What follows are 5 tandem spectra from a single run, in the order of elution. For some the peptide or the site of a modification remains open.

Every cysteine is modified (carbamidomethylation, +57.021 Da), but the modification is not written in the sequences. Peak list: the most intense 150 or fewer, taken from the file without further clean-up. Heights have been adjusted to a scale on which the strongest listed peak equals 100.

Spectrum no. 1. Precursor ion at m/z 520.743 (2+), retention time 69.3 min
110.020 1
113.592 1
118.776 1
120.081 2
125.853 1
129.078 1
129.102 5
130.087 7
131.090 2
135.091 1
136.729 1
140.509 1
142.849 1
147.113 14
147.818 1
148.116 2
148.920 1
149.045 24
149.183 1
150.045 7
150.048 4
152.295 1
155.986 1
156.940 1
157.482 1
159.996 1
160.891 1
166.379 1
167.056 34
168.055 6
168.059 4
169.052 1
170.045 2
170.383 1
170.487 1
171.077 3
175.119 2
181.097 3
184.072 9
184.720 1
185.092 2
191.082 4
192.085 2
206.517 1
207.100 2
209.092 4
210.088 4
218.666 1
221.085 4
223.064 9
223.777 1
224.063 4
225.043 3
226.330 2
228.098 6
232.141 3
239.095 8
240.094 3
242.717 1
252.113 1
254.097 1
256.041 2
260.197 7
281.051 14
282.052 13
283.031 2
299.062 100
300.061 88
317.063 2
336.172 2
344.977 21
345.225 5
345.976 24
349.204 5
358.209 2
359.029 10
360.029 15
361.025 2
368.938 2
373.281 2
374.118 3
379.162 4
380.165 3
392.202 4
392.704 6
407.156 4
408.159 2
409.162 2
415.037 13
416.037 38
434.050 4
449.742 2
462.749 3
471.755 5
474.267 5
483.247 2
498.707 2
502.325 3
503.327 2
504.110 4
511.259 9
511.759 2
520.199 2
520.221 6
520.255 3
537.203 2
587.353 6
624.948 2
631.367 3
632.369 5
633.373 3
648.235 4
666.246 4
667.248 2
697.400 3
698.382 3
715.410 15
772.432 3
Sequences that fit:
1. S[+79.9663]TGQLELGR, 0.65
2. ST[+79.9663]GQLELGR, 0.25
Peak assignments, taking the likeliest candidate: 175.119 y1, 232.141 y2, 345.225 y3, 474.267 y4, 587.353 y5, 715.410 y6, 358.209 y6^2, 772.432 y7, 697.400 y6-H2O, 698.382 y6-NH3, 349.204 y6-H2O^2, 171.077 b2-H3PO4, 228.098 b3-H3PO4, 471.755 p-H3PO4^2

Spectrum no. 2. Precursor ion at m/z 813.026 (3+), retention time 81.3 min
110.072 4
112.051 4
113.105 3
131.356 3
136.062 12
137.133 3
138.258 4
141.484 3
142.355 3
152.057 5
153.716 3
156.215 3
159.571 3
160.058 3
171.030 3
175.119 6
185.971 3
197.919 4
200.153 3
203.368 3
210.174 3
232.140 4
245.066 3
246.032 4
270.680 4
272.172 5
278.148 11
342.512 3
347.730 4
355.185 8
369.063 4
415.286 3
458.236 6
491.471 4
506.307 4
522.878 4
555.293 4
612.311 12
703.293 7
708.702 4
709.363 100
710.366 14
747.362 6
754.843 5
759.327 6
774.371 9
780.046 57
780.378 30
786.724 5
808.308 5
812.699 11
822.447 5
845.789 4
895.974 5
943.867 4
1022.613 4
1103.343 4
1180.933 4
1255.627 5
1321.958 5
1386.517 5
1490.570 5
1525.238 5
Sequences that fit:
1. GRS[+79.9663]PPQSSCYGETQIPGPPEGR, 0.85
2. something unlisted, 0.15
Formula: C98H154N31O38PS
Peak assignments: 175.119 y1, 232.140 y2, 458.236 y4, 555.293 y5, 278.148 y5^2, 612.311 y6, 709.363 y7, 355.185 y7^2, 822.447 y8, 703.293 b6, 1386.517 b12, 808.308 b14^2, 759.327 b14-H3PO4^2, 710.366 y7+i

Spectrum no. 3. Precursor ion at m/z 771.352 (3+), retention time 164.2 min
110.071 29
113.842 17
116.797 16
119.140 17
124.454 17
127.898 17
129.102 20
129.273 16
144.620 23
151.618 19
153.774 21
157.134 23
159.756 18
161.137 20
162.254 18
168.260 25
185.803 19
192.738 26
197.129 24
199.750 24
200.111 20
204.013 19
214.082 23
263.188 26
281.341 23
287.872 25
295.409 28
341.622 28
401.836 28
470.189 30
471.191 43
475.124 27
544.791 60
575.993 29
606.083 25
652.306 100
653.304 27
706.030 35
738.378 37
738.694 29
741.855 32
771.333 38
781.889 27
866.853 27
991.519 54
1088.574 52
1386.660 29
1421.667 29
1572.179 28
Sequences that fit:
1. HSSGSLT[+79.9663]PPVT[+79.9663]PPITPSSSFR, 0.30
2. HSSGS[+79.9663]LTPPVT[+79.9663]PPITPSSSFR, 0.10
3. HS[+79.9663]SGSLTPPVT[+79.9663]PPITPSSSFR, 0.10
4. HSS[+79.9663]GSLTPPVT[+79.9663]PPITPSSSFR, 0.05
5. something unlisted, 0.45
Peak assignments, taking the likeliest candidate: 991.519 y9, 1088.574 y10, 544.791 y10^2, 781.889 y14^2, 652.306 b7-H3PO4, 738.694 p-H3PO4^3, 110.071 H immonium, 653.304 b7-H3PO4+i

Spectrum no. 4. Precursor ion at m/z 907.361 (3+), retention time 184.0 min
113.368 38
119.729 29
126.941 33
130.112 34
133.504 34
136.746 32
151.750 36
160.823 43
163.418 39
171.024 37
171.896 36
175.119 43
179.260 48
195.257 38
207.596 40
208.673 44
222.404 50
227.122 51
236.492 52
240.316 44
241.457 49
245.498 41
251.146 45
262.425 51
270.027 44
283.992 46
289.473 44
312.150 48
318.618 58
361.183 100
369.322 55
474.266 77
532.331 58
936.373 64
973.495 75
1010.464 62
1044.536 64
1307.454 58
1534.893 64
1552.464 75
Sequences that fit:
1. DS[+79.9663]DQVAQSDGEES[+79.9663]PAAEEQLLGER, 0.30
2. DSDQVAQS[+79.9663]DGEES[+79.9663]PAAEEQLLGER, 0.25
3. DS[+79.9663]DQVAQS[+79.9663]DGEESPAAEEQLLGER, 0.05
4. something unlisted, 0.40
Peak assignments, taking the likeliest candidate: 175.119 y1, 361.183 y3, 474.266 y4, 973.495 y8, 1044.536 y9

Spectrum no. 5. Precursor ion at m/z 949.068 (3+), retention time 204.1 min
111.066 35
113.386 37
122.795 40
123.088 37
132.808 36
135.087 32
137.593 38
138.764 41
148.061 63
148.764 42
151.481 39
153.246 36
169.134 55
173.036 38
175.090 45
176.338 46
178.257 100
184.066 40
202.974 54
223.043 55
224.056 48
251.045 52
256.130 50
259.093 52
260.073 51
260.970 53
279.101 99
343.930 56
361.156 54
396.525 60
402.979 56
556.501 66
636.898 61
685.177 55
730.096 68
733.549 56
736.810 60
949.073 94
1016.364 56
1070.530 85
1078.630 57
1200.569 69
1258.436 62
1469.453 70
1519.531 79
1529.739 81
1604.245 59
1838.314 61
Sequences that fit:
1. SCLLDREPVEELSDS[+79.9663]AGEEVAEAME, 0.30
2. SCLLDREPVEELS[+79.9663]DSAGEEVAEAME, 0.25
3. something unlisted, 0.45
Peak assignments, taking the likeliest candidate: 148.061 y1, 279.101 y2, 361.156 b3, 1070.530 b9

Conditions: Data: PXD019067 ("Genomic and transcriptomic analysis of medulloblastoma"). organism=Mus musculus. Recorded for this sample: material: cerebellar neural progenitor cells (primary culture); extract: phosphopeptides. The enzyme used for digestion was trypsin. The measurements were made on LTQ Orbitrap Elite.